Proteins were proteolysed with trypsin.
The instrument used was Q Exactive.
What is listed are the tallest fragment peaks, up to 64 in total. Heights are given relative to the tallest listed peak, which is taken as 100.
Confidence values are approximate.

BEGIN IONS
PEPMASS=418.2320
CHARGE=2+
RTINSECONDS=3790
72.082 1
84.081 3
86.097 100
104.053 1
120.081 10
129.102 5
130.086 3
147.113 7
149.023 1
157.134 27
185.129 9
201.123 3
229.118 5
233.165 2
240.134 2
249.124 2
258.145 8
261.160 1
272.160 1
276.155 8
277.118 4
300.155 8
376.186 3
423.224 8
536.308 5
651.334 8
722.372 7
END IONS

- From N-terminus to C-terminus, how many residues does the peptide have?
  7 residues.

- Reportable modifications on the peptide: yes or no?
  No, none.

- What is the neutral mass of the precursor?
  With 1.00728 as the proton mass, (m/z − 1.00728) × 2 = 834.449 Da.

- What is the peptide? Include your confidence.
  LADLFEK (0.99)

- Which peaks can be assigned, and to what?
  immonium K-NH3 at 84.08; immonium L/I at 86.10; immonium F at 120.08; y1-H2O at 129.10; y1-NH3 at 130.09; y1 at 147.11; a2 at 157.13; b2 at 185.13; int(DL-CO) at 201.12; int(DL) at 229.12; int(LF-CO) at 233.17; int(FE-CO) at 249.12; y2-H2O at 258.15; int(LF) at 261.16; a3 at 272.16; y2 at 276.16; int(FE) at 277.12; b3 at 300.16; int(DLF) at 376.19; y3 at 423.22; y4 at 536.31; y5 at 651.33; y6 at 722.37